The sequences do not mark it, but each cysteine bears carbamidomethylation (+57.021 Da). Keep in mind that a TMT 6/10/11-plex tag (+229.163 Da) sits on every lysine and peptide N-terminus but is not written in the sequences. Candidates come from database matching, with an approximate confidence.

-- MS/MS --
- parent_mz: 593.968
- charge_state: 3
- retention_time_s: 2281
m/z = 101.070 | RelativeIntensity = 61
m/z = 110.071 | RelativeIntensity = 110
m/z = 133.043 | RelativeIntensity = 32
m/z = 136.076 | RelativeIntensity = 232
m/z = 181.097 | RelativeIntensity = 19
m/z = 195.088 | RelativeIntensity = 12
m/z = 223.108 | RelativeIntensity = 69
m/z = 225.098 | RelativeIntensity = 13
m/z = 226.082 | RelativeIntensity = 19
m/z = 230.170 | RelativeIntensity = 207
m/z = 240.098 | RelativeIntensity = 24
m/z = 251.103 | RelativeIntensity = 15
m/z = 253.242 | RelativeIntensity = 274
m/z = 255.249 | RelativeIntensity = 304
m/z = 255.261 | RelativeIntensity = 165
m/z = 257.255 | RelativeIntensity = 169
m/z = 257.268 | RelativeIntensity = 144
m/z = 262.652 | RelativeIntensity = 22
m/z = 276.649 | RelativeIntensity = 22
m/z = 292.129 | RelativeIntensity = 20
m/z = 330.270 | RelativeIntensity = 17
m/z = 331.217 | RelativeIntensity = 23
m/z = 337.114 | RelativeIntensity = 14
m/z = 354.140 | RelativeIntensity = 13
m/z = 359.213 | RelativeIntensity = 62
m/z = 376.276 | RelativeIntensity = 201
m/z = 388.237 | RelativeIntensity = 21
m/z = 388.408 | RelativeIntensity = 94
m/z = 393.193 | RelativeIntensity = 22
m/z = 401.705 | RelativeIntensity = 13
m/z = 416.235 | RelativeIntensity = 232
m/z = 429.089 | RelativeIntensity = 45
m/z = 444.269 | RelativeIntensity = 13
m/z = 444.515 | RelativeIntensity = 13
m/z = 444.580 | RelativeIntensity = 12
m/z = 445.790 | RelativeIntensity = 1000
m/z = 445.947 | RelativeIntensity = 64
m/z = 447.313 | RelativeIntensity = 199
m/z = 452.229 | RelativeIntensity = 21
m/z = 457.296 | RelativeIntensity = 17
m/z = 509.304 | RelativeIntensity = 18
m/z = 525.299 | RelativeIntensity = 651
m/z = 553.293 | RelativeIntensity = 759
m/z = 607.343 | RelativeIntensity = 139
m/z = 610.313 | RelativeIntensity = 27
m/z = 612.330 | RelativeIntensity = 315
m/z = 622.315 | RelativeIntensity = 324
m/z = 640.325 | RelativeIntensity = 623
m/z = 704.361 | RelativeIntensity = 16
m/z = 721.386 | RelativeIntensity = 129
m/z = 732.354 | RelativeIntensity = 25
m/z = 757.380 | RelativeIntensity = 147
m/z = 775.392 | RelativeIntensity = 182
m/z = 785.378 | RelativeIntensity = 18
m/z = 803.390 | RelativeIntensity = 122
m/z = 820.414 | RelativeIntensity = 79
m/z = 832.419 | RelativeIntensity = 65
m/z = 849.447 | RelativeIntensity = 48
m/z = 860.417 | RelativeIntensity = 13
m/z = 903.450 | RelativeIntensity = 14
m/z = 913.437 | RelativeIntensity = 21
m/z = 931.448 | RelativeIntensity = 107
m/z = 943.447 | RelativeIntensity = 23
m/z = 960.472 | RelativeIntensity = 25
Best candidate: EGHSYQQNCAK
Estimated confidence: 99%
Molecular formula: C69[13C]8H120N20[15N]2O24S
Calculated mass: 1778.8776 Da
Protein match: NADH dehydrogenase [ubiquinone] 1 beta subcomplex subunit 10 (A0A3Q2CAA4)
Position in protein: 155-165
Order not fixed by the main ion series: none
Identified fragments: 553.293 -> b3, 525.299 -> a3, 640.325 -> b4, 622.315 -> b4-H2O, 612.330 -> a4, 136.076 -> imm(Y), 416.235 -> b2, 230.170 -> whole tag, 376.276 -> y1, 447.313 -> y2, 775.392 -> a5, 607.343 -> y3, 721.386 -> y4, 803.390 -> b5, 110.071 -> imm(H), 931.448 -> b6, 223.108 -> int SY-CO, 832.419 -> y5-NH3, 359.213 -> b1, 101.070 -> imm(Q), 849.447 -> y5, 133.043 -> imm(C(cam)), 960.472 -> y6-NH3, 331.217 -> a1, 393.193 -> b5-H2O^2+, 388.237 -> a2, 913.437 -> b6-H2O, 292.129 -> int YQ, 785.378 -> b5-H2O, 704.361 -> y4-NH3, 251.103 -> int SY, 903.450 -> a6, 225.098 -> int HS, 195.088 -> int GH

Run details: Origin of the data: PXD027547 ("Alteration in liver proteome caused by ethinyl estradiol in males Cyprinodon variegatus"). Sample species: Cyprinodon variegatus. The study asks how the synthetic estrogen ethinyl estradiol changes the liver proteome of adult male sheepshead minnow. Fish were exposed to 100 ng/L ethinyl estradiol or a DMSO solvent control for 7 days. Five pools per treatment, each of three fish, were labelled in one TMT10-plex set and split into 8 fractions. Enzyme used for proteolysis: trypsin. Run on LTQ Orbitrap Elite.